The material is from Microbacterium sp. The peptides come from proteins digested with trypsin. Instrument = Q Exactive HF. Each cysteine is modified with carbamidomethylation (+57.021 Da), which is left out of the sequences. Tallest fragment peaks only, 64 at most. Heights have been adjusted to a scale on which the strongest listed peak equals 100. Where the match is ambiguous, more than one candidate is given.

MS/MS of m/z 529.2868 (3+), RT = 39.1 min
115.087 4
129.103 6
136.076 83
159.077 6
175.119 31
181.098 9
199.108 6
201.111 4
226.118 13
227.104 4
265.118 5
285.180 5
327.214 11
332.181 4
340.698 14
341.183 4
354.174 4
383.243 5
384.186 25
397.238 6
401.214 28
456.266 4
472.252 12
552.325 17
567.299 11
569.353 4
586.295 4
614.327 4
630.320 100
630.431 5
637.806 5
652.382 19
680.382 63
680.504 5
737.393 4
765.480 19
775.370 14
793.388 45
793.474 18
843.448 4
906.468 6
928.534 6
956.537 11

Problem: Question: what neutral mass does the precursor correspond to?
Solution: Computed: 1584.839 Da. Method: (m/z − 1.00728) × 3.

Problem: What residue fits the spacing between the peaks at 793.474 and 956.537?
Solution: Observed 163.063, residue mass 163.063, matched to tyrosine (Y).

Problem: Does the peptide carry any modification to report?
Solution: No reportable modification.

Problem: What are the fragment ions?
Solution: 136.08 [imm(Y)], 159.08 [int(TG)], 175.12 [y1], 199.11 [int(PE-CO)], 201.11 [y3(2+)], 226.12 [int(PQ)], 227.10 [int(PE)], 265.12 [int(YT)], 327.21 [b3], 332.18 [b6-NH3(2+)], 340.70 [b6(2+)], 354.17 [int(PQQ)], 384.19 [y3-NH3], 397.24 [b7(2+)], 401.21 [y3], 472.25 [y4], 552.33 [b5], 630.32 [y6], 680.38 [b6], 775.37 [y7-H2O], 793.39 [y7], 793.47 [b7], 906.47 [y8], 928.53 [a8], 956.54 [b8]

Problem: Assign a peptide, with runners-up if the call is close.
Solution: IGRPQQLYTGAPER
Probability: 99%

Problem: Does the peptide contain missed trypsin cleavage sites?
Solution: Missed cleavages: none.

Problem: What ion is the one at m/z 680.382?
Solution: The peak at m/z 680.382 is assigned to b6, which represents the first 6 residues (IGRPQQ), charge 1+.

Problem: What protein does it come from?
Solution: Citrate synthase (gltA, A0A4Y4BAI9, Microbacterium maritypicum), residues 432 to 445 (not unique: other genes encoding it, 2).

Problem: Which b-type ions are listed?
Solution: b3, b5, b6, b7 and b8.